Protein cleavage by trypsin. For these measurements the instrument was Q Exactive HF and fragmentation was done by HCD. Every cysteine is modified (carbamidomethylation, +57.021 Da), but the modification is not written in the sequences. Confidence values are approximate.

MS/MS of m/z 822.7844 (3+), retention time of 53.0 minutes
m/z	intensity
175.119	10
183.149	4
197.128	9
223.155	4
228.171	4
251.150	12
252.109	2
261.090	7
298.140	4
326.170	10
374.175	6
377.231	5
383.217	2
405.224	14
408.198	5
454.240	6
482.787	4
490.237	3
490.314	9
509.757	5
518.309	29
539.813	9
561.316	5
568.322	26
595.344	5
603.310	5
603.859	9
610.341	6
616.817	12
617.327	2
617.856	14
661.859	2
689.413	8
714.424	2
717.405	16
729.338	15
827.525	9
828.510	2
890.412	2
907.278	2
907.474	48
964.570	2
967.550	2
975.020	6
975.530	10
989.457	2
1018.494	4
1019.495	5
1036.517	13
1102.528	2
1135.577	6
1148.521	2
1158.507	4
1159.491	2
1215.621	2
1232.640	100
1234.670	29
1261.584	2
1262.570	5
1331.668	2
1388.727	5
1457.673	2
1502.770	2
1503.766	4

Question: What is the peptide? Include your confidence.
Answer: GPIHIPVIHNGVPVEPAEVQHAR (confident)

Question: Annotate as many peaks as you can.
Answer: 175.119 y1; 197.128 int PV; 223.155 int IH-CO; 251.150 int IH; 252.109 int HN; 298.140 int EPA; 326.170 int PVE; 377.231 a4; 383.217 y3; 405.224 b4; 408.198 int HNGV; 454.240 y8++; 482.787 b9++; 490.314 a5; 509.757 y9-H2O++; 518.309 b5; 539.813 b10++; 561.316 int PVIHN; 568.322 b11++; 610.341 y5; 616.817 y11++; 617.856 b12++; 714.424 b7; 907.474 y8; 964.570 b9; 975.020 y18++; 975.530 y18++ isotope; 1019.495 y9-NH3; 1036.517 y9; 1135.577 y10; 1215.621 y11-NH3; 1232.640 y11; 1388.727 y13; 1502.770 y14; 1503.766 y14 isotope

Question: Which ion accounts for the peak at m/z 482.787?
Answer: m/z 482.787 corresponds to b9++, i.e. the first 9 residues (GPIHIPVIH), charge 2+.

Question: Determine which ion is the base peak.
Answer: m/z 1232.640: y11, the last 11 residues (PVEPAEVQHAR), charge 1+.

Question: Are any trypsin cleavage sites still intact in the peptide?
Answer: No, none.